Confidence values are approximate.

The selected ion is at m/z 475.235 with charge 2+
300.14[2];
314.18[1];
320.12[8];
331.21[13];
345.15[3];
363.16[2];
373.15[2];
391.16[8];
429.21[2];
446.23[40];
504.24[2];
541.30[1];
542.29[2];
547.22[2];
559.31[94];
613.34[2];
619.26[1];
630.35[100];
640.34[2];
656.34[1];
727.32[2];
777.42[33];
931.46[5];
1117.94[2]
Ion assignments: 331.21 [y3 +VGR]; 446.23 [y4 +D]; 559.31 [y5 +L]; 630.35 [y6 +A]; 777.42 [y7 +F]; 320.12 [b3 +GDF]; 391.16 [b4 +A]; 504.24 [b5 +L]; 619.26 [b6 +D]; 314.18 [y3-17]; 429.21 [y4-17]; 541.30 [y5-18]; 542.29 [y5-17]; 373.15 [b4-18]; 363.16 [a4]
Peptide matches:
1. GDFALDVGR [99%]
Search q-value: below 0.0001 | Species: Periconia digitata

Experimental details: The specimen is from Periconia digitata. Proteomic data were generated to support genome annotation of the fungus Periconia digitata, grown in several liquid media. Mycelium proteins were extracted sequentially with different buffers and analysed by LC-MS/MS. Recorded for this sample: strain: Y3 (CNCM I-4278); material: mycelium. Digestion enzyme: trypsin. Instrument: timsTOF Pro.